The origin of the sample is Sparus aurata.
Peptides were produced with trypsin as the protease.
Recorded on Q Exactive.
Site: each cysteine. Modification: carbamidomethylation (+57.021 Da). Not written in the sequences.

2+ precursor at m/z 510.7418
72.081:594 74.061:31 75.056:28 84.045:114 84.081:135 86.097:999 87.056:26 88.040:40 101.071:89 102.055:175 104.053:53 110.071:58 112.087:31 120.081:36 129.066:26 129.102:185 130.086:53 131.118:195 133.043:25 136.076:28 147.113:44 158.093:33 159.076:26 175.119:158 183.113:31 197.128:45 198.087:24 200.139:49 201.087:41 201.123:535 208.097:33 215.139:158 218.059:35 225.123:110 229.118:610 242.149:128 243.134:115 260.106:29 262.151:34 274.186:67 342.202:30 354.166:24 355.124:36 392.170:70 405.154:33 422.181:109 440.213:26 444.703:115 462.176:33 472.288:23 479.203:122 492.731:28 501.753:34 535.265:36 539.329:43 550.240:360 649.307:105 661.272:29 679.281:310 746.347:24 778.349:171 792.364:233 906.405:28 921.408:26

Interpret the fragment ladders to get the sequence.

Precursor m/z 510.7418, charge 2+, neutral mass 1019.469 Da.

y ladder as read from the C-terminus, with water plus a proton (19.018) as the base:
y1 175.119: +156.101 = R
y3 392.170: +217.051 = maybe C(+57.02) + G; order not shown
y4 479.203: +87.033 = S
y5 550.240: +71.037 = A
y6 679.281: +129.041 = E
y7 792.364: +113.083 = L/I
y8 921.408: +129.044 = E
Remaining mass between the last y ion and MH+: 99.07 = V

b-ion ladder, read starting at the N-terminus, from a single proton (1.007):
b2 229.118: +228.111 = maybe D + L/I, or E + V, or M + P; order not shown
b3 342.202: +113.084 = L/I

Partial sequence: VELEAS[217.051]R. Each L may be isoleucine.

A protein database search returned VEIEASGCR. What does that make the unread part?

Gap 217.051 -> GC[Carbamidomethyl] (217.052)
Whole peptide: calculated 1019.471 Da, measured 1019.469.

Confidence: very high, 99%
Fragment annotation: Imm-V = 72.081, Imm-E-H2O = 84.045, Imm-L/I = 86.097, Imm-E = 102.055, Imm-R-NH3 = 112.087, Imm-C(cam) = 133.043, y1-NH3 = 158.093, internal AS = 159.076, y1 = 175.119, internal EA = 201.087, a2 = 201.123, internal EI-CO = 215.139, internal GC = 218.059, internal EI-H2O = 225.123, b2 = 229.118, internal EI = 243.134, b3 = 342.202, y3 = 392.170, y4-NH3 = 462.176, y4 = 479.203, y5 = 550.240, y6-H2O = 661.272, y6 = 679.281, y7 = 792.364, y8 = 921.408